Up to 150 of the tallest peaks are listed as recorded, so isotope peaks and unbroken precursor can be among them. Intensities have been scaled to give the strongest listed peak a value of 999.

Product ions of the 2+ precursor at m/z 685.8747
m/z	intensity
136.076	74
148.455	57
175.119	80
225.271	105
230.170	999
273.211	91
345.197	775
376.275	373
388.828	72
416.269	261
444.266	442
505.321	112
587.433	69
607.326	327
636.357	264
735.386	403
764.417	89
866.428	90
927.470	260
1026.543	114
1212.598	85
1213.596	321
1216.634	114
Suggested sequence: [TMT6plex]-DVYQMEK[TMT6plex] (confidence 0.99)
Modifications: a TMT 6/10/11-plex tag on the N-terminus and a TMT 6/10/11-plex tag on K7
Chemical formula: C55[13C]8H101N11[15N]2O18S
Theoretical neutral mass: 1369.7317 Da
Error: +2.3 ppm
Explained intensity: 82%
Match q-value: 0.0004
Organism: Homo sapiens
Measured neutral mass: 1369.735 Da
Peptide ends: one end was not made by the enzyme
Stretches of unproven order: none
Annotation:
ion	m/z
intact tag	230.170
b1+	345.197
b2+	444.266
b4+	735.386
y1+	376.275
b3+	607.326
y3+	636.357
a2+	416.269
y5+	927.470
y6+	1026.543
y2+	505.321
b5+	866.428
y4+	764.417
imm(Y)	136.076

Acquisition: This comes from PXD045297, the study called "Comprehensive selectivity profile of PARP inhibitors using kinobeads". This one is from Homo sapiens. Sample conditions: material: lysate mix of HEK293, K-562, HepG2 cells and placenta; method: kinobeads pull-down, TMT labelled. Digestion enzyme: trypsin.